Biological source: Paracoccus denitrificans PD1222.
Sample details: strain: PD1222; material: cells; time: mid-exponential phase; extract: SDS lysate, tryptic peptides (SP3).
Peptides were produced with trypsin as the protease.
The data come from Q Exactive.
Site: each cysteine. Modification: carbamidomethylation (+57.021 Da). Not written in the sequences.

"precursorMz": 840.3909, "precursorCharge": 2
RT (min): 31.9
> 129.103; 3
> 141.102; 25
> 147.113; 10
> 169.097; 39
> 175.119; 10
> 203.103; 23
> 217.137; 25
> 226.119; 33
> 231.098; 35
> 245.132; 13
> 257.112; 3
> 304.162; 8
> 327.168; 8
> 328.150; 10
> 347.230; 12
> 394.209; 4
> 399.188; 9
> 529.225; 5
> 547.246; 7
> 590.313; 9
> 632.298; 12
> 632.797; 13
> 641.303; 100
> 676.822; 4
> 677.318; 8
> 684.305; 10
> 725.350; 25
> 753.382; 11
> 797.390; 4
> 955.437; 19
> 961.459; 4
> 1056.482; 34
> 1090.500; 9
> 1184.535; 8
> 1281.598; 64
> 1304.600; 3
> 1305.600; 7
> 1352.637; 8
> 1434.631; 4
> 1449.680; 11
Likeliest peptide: TEPAPQTSDYGADSIK - very strong, 99%
Modified residues: none
Calculated monoisotopic mass: 1678.7686 Da
Precursor mass error: -0.8 ppm
Taxon: Paracoccus denitrificans
Fragment matches:
129.103,y1-18
141.102,int PA-28
147.113,y1
169.097,int PA
203.103,a2
226.119,int PQ
231.098,b2
327.168,int PQT
328.150,b3
347.230,y3
394.209,int PAPQ
399.188,b4
529.225,int PQTSD
590.313,y6
632.298,y12-18^2
632.797,y12-17^2
641.303,y12^2
676.822,y13^2
725.350,b7
753.382,y7
955.437,y9
1056.482,y10
1184.535,y11
1281.598,y12
1352.637,y13
1449.680,y14